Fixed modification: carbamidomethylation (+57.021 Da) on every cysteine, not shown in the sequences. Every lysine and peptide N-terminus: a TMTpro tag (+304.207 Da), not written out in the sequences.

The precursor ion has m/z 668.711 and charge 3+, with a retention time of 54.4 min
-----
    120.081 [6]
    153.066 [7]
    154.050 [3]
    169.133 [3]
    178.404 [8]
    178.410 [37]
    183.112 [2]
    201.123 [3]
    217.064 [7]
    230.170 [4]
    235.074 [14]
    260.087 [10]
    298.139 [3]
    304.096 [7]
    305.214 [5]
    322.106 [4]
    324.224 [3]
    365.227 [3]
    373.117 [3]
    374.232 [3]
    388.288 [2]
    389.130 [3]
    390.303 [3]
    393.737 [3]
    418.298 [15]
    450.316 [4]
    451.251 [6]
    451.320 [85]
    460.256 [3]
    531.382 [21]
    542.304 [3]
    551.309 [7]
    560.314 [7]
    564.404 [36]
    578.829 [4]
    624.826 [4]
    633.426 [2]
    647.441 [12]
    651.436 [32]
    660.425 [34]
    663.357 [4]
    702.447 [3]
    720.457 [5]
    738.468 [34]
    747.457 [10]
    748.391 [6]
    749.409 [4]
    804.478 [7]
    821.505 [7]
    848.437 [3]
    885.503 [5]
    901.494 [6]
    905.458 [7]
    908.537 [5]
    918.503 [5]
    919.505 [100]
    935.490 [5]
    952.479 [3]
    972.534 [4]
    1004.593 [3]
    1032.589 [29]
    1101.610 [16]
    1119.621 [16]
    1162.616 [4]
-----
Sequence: LLESGDLSM[Oxidation]SSIK
P(correct): 99%
Theoretical neutral mass: 2003.1106 Da | Matched intensity: 74% | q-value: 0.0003 | From protein: AP-3 complex subunit delta-1 (AP3D1, O14617) | Observed mass: 2003.111 Da
Marked peaks: 183.112 int(LS-H2O), 201.123 int(LS), 217.064 int(SM[Oxidation]-H2O), 235.074 int(SM[Oxidation]), 260.087 int(SGD), 304.096 int(SM[Oxidation]S-H2O), 305.214 whole tag, 322.106 int(SM[Oxidation]S), 389.130 int(ESGD), 390.303 a1, 418.298 b1, 451.320 y1, 531.382 b2, 564.404 y2, 633.426 y3-H2O, 651.436 y3, 660.425 b3, 720.457 y4-H2O, 738.468 y4, 747.457 b4, 804.478 b5, 821.505 y5-CH4SO, 885.503 y5, 901.494 b6-H2O, 908.537 y6-CH4SO, 919.505 b6, 972.534 y6, 1004.593 a7, 1032.589 b7, 1101.610 b8-H2O, 1119.621 b8
Likely also present: QTGTGWIGGPVPVK [z=3] - 647.441 y3, 749.409 b5, 935.490 b6, 1162.616 b9

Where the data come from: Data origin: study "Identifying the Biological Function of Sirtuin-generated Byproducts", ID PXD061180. Source species: Homo sapiens. Experimental condition: strain: HCT116; material: cell lysate; extract: soluble fraction after 48-58 °C heat gradient; multiplexed treatments: water control, O-acetyl-ADP-ribose, ADP-ribose, nicotinamide, NAD, AMP (1 mM each). Proteolysis: trypsin. Measured on Orbitrap Fusion Lumos (HCD).